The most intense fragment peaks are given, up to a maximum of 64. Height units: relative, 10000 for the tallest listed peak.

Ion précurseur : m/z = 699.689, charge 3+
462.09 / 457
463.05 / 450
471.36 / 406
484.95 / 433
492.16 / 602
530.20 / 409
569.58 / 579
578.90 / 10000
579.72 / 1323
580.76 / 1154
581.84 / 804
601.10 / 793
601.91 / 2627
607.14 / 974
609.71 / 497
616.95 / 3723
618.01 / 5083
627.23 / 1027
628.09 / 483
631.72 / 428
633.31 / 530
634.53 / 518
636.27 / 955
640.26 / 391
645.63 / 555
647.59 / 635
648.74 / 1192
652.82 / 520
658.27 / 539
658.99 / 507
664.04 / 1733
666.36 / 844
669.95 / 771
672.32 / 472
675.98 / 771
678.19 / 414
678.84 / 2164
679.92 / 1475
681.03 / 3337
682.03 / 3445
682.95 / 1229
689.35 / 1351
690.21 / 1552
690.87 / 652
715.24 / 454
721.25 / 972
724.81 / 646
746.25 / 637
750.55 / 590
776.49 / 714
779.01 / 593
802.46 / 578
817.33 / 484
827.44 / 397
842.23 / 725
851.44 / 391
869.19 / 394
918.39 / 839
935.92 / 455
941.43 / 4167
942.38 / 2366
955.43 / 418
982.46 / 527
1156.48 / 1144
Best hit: ILEGADQDVPPELLDMVSR
Confidence: 0.90
Monoisotopic mass: 2096.0460 Da
Intensity explained: 30%
Bonds covered: 8 of 18
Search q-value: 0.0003
Observed mass: 2096.045 Da
Interpreted peaks:
492.16	y4
607.14	y5
530.20	y9^2
1156.48	y10
578.90	y10^2
935.92	y17^2
842.23	b8
941.43	b9
689.35	b13^2
918.39	b17^2
942.38	b9+i

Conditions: The protein sample was treated with trypsin for digestion. Fragmentation was done with CID. Fragment masses are of low resolution, good to about 0.5 m/z.